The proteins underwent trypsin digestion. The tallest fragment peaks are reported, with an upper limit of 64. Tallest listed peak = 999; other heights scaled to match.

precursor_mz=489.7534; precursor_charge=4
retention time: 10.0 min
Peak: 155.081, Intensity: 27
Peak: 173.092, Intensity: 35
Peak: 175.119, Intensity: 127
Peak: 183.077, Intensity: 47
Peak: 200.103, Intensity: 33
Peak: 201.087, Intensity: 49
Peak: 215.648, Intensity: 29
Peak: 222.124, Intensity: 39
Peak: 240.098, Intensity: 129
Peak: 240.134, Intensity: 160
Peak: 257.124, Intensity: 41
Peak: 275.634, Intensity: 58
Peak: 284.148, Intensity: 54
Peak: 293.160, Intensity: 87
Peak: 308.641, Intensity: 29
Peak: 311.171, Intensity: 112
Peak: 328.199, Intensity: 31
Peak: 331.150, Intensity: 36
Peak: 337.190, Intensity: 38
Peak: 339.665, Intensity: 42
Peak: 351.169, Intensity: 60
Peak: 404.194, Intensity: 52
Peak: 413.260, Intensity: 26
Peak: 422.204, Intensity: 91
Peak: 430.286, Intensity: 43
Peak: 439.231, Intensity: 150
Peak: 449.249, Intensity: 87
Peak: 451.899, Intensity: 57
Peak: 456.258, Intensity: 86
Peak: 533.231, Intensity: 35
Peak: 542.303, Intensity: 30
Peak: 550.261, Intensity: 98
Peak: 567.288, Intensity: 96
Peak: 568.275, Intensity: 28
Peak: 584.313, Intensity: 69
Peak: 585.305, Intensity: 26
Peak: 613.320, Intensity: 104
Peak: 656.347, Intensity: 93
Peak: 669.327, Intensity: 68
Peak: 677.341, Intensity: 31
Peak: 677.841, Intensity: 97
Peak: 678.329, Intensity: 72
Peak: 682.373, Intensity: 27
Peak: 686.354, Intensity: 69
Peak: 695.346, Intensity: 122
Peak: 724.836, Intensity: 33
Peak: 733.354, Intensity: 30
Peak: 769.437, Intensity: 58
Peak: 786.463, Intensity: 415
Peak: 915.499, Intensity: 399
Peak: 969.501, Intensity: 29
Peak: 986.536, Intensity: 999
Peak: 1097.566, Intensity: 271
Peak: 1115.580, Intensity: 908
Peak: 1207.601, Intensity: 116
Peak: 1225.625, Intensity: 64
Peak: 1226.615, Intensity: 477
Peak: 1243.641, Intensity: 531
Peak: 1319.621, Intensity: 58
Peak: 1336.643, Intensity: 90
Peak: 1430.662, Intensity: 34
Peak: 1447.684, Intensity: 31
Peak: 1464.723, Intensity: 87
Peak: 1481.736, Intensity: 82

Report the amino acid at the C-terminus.
Arginine (R)

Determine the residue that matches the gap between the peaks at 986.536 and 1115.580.
Spacing 129.044 -> glutamate (E), residue mass 129.043.

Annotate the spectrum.
175.119 = y(1), 430.286 = y(3), 215.648 = y(3)(2+), 337.190 = y(5)(2+), 786.463 = y(6), 915.499 = y(7), 986.536 = y(8), 1115.580 = y(9), 1243.641 = y(10), 686.354 = y(11)(2+), 585.305 = b(5), 413.260 = y(3)-NH3, 542.303 = y(4)-NH3, 656.347 = y(5)-NH3, 769.437 = y(6)-NH3, 449.249 = y(7)-H2O(2+), 969.501 = y(8)-NH3, 1097.566 = y(9)-H2O, 1225.625 = y(10)-H2O, 1226.615 = y(10)-NH3, 613.320 = y(10)-H2O(2+), 677.341 = y(11)-H2O(2+), 677.841 = y(11)-NH3(2+), 1481.736 = y(12)-H2O, 240.134 = b(2)-H2O, 311.171 = b(3)-H2O, 439.231 = b(4)-H2O, 567.288 = b(5)-H2O, 568.275 = b(5)-NH3, 284.148 = b(5)-H2O(2+), 695.346 = b(6)-H2O, 173.092 = internal-EA-CO, 183.077 = internal-EA-H2O, 200.103 = internal-AQ, 201.087 = internal-EA, 257.124 = internal-QQ, 328.199 = internal-KAQ, 456.258 = internal-KAQQ

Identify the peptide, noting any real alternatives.
EKAQQQQEAELNEVRR
Match confidence: 99%

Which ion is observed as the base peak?
m/z 986.536 = y(8); the last 8 residues (AELNEVRR), charge 1+.